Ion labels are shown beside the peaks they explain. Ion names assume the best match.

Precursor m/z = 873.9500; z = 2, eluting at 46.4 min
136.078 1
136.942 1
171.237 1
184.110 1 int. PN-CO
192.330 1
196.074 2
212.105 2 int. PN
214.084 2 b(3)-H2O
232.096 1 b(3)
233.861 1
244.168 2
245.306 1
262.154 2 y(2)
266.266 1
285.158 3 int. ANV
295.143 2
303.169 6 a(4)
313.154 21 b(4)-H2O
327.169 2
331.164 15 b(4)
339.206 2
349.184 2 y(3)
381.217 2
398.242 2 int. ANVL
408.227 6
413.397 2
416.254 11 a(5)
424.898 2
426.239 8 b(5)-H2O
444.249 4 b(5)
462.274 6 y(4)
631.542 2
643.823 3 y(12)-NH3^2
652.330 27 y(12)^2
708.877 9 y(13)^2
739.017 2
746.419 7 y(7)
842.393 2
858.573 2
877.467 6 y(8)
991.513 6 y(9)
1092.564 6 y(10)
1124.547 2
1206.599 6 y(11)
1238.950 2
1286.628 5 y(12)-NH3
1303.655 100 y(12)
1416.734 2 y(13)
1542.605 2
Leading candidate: GSSVLPNTNMANVLSSR
Assignment confidence: 99%
Other possibilities: nothing close
Modifications: none; Elemental formula: C71H123N23O26S; Calculated mass: 1745.8730 Da; Matched intensity: 86%; From protein: Sterile alpha motif domain-containing protein 7 (SAMD7, Q7Z3H4); Protein positions: 51-67; Observed mass: 1745.885 Da; Residues the ladder does not order: G1-S3, A11-V13, S16-R17

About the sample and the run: The sample analysed here came from Homo sapiens. Ions fragmented via HCD.